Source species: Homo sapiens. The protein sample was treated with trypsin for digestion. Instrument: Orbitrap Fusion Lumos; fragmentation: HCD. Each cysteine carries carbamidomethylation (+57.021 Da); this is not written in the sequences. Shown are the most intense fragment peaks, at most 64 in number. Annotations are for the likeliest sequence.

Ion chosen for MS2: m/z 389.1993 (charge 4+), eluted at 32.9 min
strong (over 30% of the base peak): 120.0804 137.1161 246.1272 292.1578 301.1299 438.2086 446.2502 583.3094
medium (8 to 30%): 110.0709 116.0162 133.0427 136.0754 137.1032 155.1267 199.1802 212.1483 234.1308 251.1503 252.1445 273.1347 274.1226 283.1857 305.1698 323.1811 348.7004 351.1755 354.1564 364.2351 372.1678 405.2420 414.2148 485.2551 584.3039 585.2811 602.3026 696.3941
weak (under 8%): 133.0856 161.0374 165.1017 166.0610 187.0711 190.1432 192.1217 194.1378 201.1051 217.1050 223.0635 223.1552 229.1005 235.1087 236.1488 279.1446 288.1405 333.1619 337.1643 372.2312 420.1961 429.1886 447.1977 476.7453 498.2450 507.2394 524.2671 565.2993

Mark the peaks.
110.0709	imm(H)
120.0804	imm(F)
133.0427	imm(C(cam))
136.0754	imm(Y)
137.1161	y1-H2O
155.1267	y1
187.0711	int AD
194.1378	y2-H2O
212.1483	y2
223.1552	int IH-CO
234.1308	b2-H2O
235.1087	int YA
246.1272	int CI-CO
251.1503	int IH
252.1445	b2
273.1347	int HY-CO
274.1226	int CI
283.1857	y3
292.1578	y5^2
301.1299	int HY
305.1698	b3-H2O
323.1811	b3
348.7004	y6^2
364.2351	int IIH
372.1678	int HYA
405.2420	y7^2
414.2148	int IHY
420.1961	b4-H2O
429.1886	int HYAG
438.2086	b4
446.2502	y4
476.7453	y8-NH3^2
485.2551	y8^2
524.2671	int CIIH
583.3094	y5
585.2811	b5
696.3941	y6

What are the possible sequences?
DK[Label:13C(6)15N(2)]ADFCIIHYAGK[Label:13C(6)15N(2)] - 99%

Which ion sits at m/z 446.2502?
The peak at m/z 446.2502 comes from y4, that is, the last 4 residues (YAGK), charge 1+.

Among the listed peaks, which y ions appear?
y1, y2, y3, y4, y5, y6, y7 and y8.